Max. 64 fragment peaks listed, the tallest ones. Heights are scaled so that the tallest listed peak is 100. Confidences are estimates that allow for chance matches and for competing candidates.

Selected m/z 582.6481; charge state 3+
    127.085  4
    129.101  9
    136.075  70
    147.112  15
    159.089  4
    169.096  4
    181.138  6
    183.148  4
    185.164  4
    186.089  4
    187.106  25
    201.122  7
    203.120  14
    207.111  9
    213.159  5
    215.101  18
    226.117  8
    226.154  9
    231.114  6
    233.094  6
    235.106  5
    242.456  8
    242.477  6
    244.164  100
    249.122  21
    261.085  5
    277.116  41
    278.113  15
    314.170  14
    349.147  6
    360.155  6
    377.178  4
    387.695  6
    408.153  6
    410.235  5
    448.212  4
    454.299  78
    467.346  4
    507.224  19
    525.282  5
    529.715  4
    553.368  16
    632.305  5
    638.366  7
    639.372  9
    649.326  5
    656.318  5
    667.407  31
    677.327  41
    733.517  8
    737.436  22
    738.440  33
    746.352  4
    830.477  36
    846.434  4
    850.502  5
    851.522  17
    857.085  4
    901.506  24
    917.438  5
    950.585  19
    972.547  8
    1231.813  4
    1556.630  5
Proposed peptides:
  FEMVLGPAAYNVPLPK (0.99)
Modified residues: none | Calculated monoisotopic mass: 1744.9222 Da | Error: +0.1 ppm | Matched intensity: 67% | Protein match: MICOS complex subunit MIC60 (IMMT, Q16891) | Protein positions: 86-101 | Neutral mass: 1744.922 Da | Residues whose order the peaks leave open: F1-E2, L5-G6, P13-L14
Marked peaks: 129.10 [y1-H2O]; 136.08 [immonium Y]; 147.11 [y1]; 169.10 [int. PA]; 185.16 [int. VL-CO]; 203.12 [int. MV-CO]; 207.11 [int. AY-CO]; 213.16 [int. VL]; 226.12 [int. GPA]; 226.15 [y2-H2O]; 231.11 [int. MV]; 235.11 [int. AY]; 244.16 [y2]; 249.12 [a2]; 277.12 [b2]; 278.11 [int. YN]; 349.15 [int. AYN]; 360.16 [int. EMV]; 377.18 [int. YNV]; 408.15 [b3]; 454.30 [y4]; 507.22 [b4]; 553.37 [y5]; 667.41 [y6]; 677.33 [b6]; 830.48 [y7]; 901.51 [y8]; 972.55 [y9]

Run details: The material is from Homo sapiens. The sample: strain: HCA2-hTert; material: primary fibroblasts; genotype: wild type; treatment: heavy SILAC labeling (13C6 Arg, 13C6 Lys); time: 4 days of labeling; medium: SILAC MEM with 15% dialyzed FBS; setting: confluent quiescent culture; fraction: 7. The spectra were recorded with HCD fragmentation.